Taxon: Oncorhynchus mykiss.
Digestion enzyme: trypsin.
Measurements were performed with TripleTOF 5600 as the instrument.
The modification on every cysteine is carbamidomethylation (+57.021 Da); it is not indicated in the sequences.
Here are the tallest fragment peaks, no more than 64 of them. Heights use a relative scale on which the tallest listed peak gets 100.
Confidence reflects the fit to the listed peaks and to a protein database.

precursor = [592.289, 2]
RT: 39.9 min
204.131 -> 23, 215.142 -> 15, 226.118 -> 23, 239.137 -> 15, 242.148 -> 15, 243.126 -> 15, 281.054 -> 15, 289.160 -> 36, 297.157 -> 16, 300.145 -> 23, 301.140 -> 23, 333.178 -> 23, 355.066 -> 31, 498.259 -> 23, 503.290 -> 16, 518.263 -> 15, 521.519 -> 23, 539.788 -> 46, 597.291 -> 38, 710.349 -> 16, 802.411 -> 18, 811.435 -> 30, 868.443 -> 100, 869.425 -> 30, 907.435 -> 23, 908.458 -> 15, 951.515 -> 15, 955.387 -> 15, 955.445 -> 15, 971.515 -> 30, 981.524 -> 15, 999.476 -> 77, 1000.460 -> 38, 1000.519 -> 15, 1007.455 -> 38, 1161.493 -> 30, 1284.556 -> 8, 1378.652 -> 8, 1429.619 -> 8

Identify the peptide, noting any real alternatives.
SPMGTLTYEGK
Confidence: firm

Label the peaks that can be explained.
y2 at 204.131, y3 at 333.178, y5 at 597.291, y7 at 811.435, y8 at 868.443, y9 at 999.476

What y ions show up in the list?
y2, y3, y5, y7, y8 and y9.

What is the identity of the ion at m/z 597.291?
At m/z 597.291 the ion is y5, which denotes the last 5 residues (TYEGK), charge 1+.

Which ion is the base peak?
m/z 868.443 is due to y8, that is, the last 8 residues (GTLTYEGK), charge 1+.

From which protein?
PDZ domain-containing protein (A0A8K9UTV0), residues 107 to 117 (other genes whose proteins hold it: 1).